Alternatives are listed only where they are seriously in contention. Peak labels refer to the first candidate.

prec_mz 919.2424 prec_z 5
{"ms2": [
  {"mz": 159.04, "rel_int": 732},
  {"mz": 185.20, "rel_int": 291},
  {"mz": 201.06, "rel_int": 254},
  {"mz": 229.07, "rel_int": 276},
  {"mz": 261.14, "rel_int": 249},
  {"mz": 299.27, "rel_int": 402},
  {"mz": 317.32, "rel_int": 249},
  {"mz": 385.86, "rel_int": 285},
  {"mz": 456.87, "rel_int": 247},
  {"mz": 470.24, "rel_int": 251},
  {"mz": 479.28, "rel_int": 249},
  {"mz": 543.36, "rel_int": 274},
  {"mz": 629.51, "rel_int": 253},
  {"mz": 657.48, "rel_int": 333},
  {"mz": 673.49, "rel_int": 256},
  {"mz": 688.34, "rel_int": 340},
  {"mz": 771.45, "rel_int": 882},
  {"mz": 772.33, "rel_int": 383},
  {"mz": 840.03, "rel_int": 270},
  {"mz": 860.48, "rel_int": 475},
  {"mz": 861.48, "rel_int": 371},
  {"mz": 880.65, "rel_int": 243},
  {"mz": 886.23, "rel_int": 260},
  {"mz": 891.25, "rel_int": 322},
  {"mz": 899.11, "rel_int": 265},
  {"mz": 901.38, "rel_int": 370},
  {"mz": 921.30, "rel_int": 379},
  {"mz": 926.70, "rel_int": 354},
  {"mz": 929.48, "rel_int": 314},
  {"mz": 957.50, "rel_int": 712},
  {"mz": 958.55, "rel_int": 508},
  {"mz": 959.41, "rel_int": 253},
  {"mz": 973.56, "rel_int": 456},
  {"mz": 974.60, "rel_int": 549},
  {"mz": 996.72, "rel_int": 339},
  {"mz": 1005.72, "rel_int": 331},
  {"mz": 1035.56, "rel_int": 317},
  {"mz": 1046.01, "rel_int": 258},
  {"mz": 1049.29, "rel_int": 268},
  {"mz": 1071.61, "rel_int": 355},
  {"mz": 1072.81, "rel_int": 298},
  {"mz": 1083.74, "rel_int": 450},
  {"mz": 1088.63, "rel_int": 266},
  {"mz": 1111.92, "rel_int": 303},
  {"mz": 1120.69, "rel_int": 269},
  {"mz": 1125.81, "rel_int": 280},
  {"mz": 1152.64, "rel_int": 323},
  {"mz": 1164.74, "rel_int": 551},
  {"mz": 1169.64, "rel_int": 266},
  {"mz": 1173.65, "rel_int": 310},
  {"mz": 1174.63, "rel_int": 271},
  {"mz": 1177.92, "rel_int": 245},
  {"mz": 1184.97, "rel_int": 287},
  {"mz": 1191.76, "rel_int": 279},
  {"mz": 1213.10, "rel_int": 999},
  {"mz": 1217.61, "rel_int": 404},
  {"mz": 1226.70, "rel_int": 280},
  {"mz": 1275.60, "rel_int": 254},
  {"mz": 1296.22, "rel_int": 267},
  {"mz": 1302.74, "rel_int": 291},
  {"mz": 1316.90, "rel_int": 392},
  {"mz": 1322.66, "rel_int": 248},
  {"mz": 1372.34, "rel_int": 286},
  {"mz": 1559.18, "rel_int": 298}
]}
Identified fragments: 688.34 = y5, 860.48 = y7 +TA, 973.56 = y8 +I, 1173.65 = y10 +SL, 1005.72 = y17^2, 1111.92 = y19^2 +IV, 1372.34 = y23^2, 299.27 = b3 +RAA, 543.36 = b5 +PF, 657.48 = b6 +N, 771.45 = b7 +N, 957.50 = b8 +W, 479.28 = b8^2, 1088.63 = b9 +M, 1217.61 = b10 +E, 673.49 = b12^2 +GA, 159.04 = immonium W, 772.33 = b7 13C, 958.55 = b8 13C, 1174.63 = y10 13C
Suggested sequence: RAAPFNNWMEGAM(ox)EDLQDMFIVHSIEEIQSLITAHEQFK
Est. probability: 0.55
Other candidates: RAAPFNNWMEGAMEDLQDM(ox)FIVHSIEEIQSLITAHEQFK, probability 0.40
Same sequence; the site is what is uncertain.
Protein match: Alpha-actinin-2 (ACTN2, P35609) | Position in protein: 524-562 | Taxon: Homo sapiens | Observed mass: 4591.176 Da

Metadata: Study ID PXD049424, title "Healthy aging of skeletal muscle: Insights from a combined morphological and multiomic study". The sample derives from Homo sapiens. Sample conditions: material: skeletal muscle biopsy; clinical group: healthy (no neuromuscular disorder); extract: whole tissue protein lysate, tryptic digest. Proteins were subjected to digestion with trypsin. Peptides were fragmented with HCD and the spectra were recorded on Orbitrap Fusion Lumos. Fragment tolerance: 0.5 m/z.